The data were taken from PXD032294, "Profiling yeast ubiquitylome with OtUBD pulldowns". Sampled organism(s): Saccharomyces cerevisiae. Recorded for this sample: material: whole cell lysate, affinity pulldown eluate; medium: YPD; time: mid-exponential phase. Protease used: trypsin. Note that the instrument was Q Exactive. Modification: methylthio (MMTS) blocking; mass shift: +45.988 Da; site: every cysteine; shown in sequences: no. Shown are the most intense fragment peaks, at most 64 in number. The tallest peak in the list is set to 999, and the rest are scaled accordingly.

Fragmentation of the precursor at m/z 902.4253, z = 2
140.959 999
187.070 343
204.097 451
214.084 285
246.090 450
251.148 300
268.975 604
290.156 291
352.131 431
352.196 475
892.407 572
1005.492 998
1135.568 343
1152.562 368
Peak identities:
mz,ion
204.097,y2 +NA
251.148,b2 +HL
352.196,b3 +T
892.407,b8
1005.492,b9 +L
1152.562,b10 +F
187.070,y2-NH3
246.090,int MN
352.131,int FM[+15.9949]G
Assignment: HLTPADQELFM[+15.9949]GIMNA
Match probability: 60%
Competing matches: HLTPADQELFMGIM[+15.9949]NA, probability 30%
Positional isomers that this scan does not fully resolve.
Protein match: Nonsense-mediated mRNA decay protein 5 (NMD5, P46970); Residues: 1033-1048; Taxon: Saccharomyces cerevisiae